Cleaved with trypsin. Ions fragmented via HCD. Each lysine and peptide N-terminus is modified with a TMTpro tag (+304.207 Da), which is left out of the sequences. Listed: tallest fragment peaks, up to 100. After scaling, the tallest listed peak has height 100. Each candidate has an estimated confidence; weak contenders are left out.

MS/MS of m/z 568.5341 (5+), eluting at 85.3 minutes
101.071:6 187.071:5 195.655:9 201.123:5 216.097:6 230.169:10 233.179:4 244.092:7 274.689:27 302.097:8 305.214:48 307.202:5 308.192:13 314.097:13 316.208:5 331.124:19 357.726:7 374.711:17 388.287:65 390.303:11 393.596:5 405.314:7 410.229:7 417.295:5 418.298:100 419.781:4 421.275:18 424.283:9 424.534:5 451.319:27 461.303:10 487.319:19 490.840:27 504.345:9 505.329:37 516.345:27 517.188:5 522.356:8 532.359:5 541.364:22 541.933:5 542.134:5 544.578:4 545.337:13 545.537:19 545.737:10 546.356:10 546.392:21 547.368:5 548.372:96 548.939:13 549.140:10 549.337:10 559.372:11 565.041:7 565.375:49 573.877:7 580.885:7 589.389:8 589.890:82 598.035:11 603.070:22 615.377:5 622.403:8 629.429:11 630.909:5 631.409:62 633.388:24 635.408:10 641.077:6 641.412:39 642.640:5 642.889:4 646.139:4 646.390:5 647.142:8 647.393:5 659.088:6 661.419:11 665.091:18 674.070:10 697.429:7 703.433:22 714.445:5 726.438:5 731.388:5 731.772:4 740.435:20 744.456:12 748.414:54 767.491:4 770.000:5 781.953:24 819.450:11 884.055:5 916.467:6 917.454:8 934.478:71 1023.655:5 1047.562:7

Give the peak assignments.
[(101.07, "Q immonium"), (187.07, "internal-DA"), (216.10, "internal-SQ"), (244.09, "internal-QD"), (274.69, "y2²⁺"), (302.10, "internal-DAD"), (305.21, "intact tag"), (331.12, "internal-SQD"), (390.30, "a1"), (393.60, "y5³⁺"), (418.30, "b1"), (451.32, "y1"), (487.32, "b2-H2O"), (490.84, "y3²⁺"), (505.33, "b2"), (532.36, "y4-H2O²⁺"), (541.36, "y4²⁺"), (546.39, "internal-LK"), (548.37, "y2"), (548.94, "parent-H3PO4⁵⁺"), (549.14, "parent-H3PO4⁵⁺ iso1"), (549.34, "parent-H3PO4⁵⁺ iso2"), (580.89, "y5-H2O²⁺"), (589.89, "y5²⁺"), (598.04, "y7³⁺"), (615.38, "b3-H2O"), (631.41, "y6-H3PO4²⁺"), (633.39, "b3"), (661.42, "internal-DLK"), (674.07, "y9³⁺"), (731.39, "b4-NH3"), (740.44, "b8²⁺"), (748.41, "b4"), (781.95, "b9-H3PO4²⁺"), (819.45, "b5"), (916.47, "b6-H2O"), (917.45, "b6-NH3"), (934.48, "b6"), (1047.56, "b7")]

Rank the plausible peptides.
ISQDADLKT[Phospho]PTKPK - secure

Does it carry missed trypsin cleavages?
Yes: after K8 (1 in all).

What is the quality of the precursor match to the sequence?
The computed m/z is 568.5355; the error is therefore -2.4 ppm.

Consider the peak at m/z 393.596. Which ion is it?
The peak at m/z 393.596 is assigned to y5³⁺, which represents the last 5 residues (PTKPK), charge 3+.

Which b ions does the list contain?
b1, b2, b3, b4, b5, b6, b7 and b8.